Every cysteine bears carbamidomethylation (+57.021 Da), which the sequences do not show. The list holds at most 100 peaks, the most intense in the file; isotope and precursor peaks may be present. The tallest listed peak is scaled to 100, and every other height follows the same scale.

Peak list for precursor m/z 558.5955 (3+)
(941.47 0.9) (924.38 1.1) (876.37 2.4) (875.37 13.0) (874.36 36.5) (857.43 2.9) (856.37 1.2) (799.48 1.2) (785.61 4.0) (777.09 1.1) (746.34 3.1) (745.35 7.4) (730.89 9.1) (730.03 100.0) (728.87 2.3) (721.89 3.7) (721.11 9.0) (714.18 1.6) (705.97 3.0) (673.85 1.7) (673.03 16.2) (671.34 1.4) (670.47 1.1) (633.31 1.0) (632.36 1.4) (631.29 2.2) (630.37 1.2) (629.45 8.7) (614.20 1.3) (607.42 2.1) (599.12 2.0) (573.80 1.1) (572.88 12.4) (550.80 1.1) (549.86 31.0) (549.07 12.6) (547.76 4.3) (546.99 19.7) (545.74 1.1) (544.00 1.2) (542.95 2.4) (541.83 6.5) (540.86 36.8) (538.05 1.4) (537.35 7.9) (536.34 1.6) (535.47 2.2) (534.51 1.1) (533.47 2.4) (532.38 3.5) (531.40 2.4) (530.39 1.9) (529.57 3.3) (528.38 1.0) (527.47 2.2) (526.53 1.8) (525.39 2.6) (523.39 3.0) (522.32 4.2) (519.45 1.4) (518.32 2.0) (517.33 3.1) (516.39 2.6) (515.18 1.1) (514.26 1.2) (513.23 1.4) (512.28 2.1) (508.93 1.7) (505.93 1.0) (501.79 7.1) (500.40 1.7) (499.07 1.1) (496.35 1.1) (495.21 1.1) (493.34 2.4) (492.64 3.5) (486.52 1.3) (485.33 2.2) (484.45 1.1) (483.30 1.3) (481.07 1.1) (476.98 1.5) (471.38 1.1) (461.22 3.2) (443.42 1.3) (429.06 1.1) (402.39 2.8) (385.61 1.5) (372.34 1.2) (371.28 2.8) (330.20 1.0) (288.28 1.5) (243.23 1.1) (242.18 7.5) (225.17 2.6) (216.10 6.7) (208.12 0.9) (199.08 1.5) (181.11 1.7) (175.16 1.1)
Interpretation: SQNSITSVSHGDQGEK
P(correct): 99%
PTMs: none | Formula: C66H108N22O29 | Matched intensity: 47% | Bonds covered: 8 of 15 | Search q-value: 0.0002
Labelled peaks:
b2 216.10
y4 461.22
y10²⁺ 522.32
b11-H2O²⁺ 540.86
b11²⁺ 549.86
y11²⁺ 572.88
b12²⁺ 607.42
y12²⁺ 629.45
b6 631.29
y13²⁺ 673.03
y14-H2O²⁺ 721.11
y14²⁺ 730.03
y8 857.43

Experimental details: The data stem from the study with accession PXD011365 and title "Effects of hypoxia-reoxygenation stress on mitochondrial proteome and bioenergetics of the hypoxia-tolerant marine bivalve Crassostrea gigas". Species: Magallana gigas. The sample: material: gill mitochondria; extract: phosphoprotein-enriched mitochondrial proteins. Protease used: trypsin. The fragment scans are low resolution (about ±0.5 m/z).